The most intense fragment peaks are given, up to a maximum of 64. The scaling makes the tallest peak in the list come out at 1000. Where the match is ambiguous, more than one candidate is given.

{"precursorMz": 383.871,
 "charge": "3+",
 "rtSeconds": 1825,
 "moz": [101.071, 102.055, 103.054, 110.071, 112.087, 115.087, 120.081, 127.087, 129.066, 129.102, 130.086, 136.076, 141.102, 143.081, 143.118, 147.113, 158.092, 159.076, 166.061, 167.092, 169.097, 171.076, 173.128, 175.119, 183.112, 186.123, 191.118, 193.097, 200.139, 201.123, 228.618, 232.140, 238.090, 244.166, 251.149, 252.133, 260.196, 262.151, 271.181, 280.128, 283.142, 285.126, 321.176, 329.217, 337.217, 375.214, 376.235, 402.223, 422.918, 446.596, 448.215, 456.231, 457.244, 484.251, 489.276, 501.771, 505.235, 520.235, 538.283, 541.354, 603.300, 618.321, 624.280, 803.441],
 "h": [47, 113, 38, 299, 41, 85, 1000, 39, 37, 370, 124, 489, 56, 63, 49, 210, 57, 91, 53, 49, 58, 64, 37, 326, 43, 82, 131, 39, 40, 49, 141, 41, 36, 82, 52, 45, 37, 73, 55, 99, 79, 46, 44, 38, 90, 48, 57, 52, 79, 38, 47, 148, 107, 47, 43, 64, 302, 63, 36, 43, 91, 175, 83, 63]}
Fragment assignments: 175.12 (y(1)) | 448.22 (y(4)) | 505.24 (y(5)) | 618.32 (y(6)) | 803.44 (y(7)) | 402.22 (y(7)(2+)) | 501.77 (y(9)(2+)) | 158.09 (y(1)-NH3) | 457.24 (y(8)-H2O(2+)) | 191.12 (a(2)) | 101.07 (imm. Q) | 102.06 (imm. E) | 112.09 (imm. R-NH3) | 120.08 (imm. F)
Top hit: FAQK[Carbamidomethyl]IGGSER, highly likely
Backbone bonds with an ion: 6 of 9
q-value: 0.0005
Source protein: Cysteine and glycine-rich protein 1 (Csrp1, P97315)
Measured neutral mass: 1148.591 Da

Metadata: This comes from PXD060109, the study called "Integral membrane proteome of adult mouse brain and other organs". In terms of species, the sample is from Mus musculus. Conditions of this sample: genotype: wild type; material: lung; extract: integral membrane fraction (carbonate-extracted); time: adult. The enzyme used for digestion was trypsin.